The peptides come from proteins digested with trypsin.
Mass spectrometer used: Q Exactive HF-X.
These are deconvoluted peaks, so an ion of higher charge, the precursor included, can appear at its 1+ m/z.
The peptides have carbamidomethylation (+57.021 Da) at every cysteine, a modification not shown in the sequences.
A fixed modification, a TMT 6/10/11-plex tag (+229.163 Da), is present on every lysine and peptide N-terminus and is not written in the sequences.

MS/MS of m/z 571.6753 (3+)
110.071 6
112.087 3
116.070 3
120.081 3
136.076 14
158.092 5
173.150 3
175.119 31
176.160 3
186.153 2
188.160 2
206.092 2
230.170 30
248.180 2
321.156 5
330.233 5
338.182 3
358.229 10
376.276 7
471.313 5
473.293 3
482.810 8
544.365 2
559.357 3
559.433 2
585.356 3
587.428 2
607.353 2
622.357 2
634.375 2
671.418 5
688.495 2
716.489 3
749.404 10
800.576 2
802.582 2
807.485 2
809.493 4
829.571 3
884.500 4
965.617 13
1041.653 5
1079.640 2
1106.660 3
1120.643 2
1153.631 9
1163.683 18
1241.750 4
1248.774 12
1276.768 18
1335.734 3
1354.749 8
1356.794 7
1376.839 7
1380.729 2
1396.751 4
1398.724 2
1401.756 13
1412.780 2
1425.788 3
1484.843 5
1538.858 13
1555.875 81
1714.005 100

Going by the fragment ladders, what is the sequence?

The precursor appears at m/z 571.6753 with charge 3+; its neutral mass is 1712.004 Da.

y ladder, read from the C-terminal end, beginning with water plus a proton (19.018):
y1 175.119: +156.101 = R
y2 338.182: +163.063 = Y
y ion 607.353: +269.171 = a gap that may be L/I + R (this step gives no order)
y ion 1079.640: +472.287 = a gap that may be D + K(+229.16) (this step gives no order)
Difference between MH+ and the last y ion: 633.37 = a stretch of undetermined residues

Series: b; read from: N-terminus; start: a proton (1.007):
b1 358.229: +357.222 = Q with the terminal +229.16
b2 471.313: +113.084 = L/I
b3 634.375: +163.062 = Y
b4 749.404: +115.029 = D
b5 1106.660: +357.256 = K(+229.16)
b6 1163.683: +57.023 = G
b7 1276.768: +113.085 = L/I
MH+ less water exceeds the last b ion by 418.23, corresponding to a stretch of undetermined residues

From b 1276.768, y 338.182 and the neutral mass: 99.07 = V

Record: peptide QLYDKGLVYR, matched; mass 1712.003 Da, calculated. The masses do not tell L from I, so that choice is not read from the ladders.

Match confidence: almost certain, 99%
Annotation: y1 at 175.119; y2 at 338.182; y5 at 607.353; y6 2+ at 482.810; y7 at 1079.640; b1 at 358.229; b2 at 471.313; b3 at 634.375; b4 at 749.404; b5 at 1106.660; b6 at 1163.683; b7 at 1276.768; y1-NH3 at 158.092; y2-NH3 at 321.156; a1 at 330.233; a7 at 1248.774; imm R-NH3 at 112.087; imm Y at 136.076; intact tag at 230.170